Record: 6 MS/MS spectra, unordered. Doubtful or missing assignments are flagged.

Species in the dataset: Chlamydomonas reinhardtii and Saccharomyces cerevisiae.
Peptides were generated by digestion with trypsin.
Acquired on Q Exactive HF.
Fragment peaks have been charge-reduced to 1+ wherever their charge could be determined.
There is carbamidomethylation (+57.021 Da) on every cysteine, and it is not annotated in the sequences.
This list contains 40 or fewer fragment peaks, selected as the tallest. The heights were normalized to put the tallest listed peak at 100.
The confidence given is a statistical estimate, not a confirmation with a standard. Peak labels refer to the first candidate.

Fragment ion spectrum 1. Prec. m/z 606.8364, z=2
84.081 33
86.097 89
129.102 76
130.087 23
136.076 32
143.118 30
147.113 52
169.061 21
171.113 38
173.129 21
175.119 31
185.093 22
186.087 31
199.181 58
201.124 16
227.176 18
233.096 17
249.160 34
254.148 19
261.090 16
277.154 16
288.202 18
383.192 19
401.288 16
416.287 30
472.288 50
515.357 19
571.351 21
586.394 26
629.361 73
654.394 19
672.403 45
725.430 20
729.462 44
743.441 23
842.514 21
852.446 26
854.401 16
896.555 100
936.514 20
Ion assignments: {"y1": 147.113, "y8": 936.514, "b2": 277.154, "y1-H2O": 129.102, "y1-NH3": 130.087, "a2": 249.160, "imm K-NH3": 84.081, "imm L/I": 86.097, "imm Y": 136.076}
ID: YILKDYVNGK (low)

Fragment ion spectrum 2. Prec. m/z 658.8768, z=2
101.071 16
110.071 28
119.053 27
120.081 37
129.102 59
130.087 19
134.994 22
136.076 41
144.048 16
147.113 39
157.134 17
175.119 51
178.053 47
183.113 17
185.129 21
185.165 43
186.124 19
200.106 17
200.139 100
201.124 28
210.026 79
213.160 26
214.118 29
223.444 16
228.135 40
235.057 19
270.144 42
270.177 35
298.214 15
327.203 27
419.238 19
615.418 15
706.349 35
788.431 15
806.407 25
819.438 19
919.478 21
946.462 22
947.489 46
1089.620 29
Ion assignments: {"y1": 147.113, "y10": 1089.620, "b2": 228.135, "y1-H2O": 129.102, "y1-NH3": 130.087, "a2": 200.139}
ID: NIESNISLVTVK (low)

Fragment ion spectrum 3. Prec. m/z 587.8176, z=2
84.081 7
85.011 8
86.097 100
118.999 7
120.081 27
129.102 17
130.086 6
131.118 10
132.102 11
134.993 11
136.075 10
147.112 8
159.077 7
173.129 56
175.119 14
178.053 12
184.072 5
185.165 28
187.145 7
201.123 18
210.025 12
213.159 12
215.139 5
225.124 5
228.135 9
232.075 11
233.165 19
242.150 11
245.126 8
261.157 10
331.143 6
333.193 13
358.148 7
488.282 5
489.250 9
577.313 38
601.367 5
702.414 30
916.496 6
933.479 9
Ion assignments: {"y1": 147.112, "y2": 333.193, "y4": 577.313, "y7": 933.479, "b2": 242.150, "y1-H2O": 129.102, "y1-NH3": 130.086, "b2-NH3": 225.124, "imm K-NH3": 84.081, "imm L/I": 86.097, "imm F": 120.081}
ID: IQENIPFWK (very high)

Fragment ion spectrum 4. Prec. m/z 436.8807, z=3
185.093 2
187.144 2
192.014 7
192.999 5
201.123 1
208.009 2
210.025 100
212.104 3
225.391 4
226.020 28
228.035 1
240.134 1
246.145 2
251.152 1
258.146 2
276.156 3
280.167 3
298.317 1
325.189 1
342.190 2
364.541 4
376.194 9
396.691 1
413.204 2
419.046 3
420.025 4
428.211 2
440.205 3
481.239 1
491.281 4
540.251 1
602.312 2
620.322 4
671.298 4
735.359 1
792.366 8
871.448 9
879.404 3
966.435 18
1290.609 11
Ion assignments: {"y2": 276.156, "y4": 491.281, "y4^2+": 246.145, "y5": 620.322, "y6": 735.359, "y7": 792.366, "y7^2+": 396.691, "y8": 879.404, "y8^2+": 440.205, "y9": 966.435, "y2-H2O": 258.146, "y5-H2O": 602.312, "b2-H2O": 212.104, "b3-H2O": 325.189, "b4-NH3": 413.204, "b7-H2O": 671.298}
ID: QTISSGDESKEK (very high)

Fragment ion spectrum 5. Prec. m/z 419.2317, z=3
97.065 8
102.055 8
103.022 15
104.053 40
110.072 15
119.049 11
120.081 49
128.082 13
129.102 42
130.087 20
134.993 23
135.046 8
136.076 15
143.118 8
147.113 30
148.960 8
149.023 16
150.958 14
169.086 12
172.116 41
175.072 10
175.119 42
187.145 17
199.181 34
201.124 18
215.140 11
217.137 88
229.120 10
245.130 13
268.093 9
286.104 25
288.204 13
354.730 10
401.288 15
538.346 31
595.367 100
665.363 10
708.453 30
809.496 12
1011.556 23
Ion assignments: {"y1": 175.119, "y2": 288.204, "y3": 401.288, "y4": 538.346, "y5": 595.367, "y6": 708.453, "y6^2+": 354.730, "y7": 809.496, "y9": 1011.556, "b2": 245.130, "a2": 217.137, "internal TL-CO": 187.145, "internal ID-CO": 201.124, "internal TL": 215.140, "internal ID": 229.120, "imm M": 104.053, "imm H": 110.072}
ID: MIDSTLGHILR (very high)

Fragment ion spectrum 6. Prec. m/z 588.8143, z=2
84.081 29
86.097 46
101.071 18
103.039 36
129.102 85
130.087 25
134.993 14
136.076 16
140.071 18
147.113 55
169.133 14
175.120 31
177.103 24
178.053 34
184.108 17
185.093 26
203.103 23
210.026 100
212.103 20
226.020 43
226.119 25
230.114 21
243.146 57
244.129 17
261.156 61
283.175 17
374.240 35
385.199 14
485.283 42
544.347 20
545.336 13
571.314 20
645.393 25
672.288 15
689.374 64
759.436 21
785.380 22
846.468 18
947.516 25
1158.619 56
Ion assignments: {"y1": 147.113, "y2": 261.156, "y3": 374.240, "y5": 544.347, "y6": 645.393, "y7": 759.436, "y8": 846.468, "y9": 947.516, "b2": 230.114, "y1-H2O": 129.102, "y1-NH3": 130.087, "y2-H2O": 243.146, "y2-NH3": 244.129, "b2-H2O": 212.103, "b8-H2O": 785.380, "a1": 101.071, "imm K-NH3": 84.081, "imm L/I": 86.097}
ID: QTTSNTGLLNK (very high)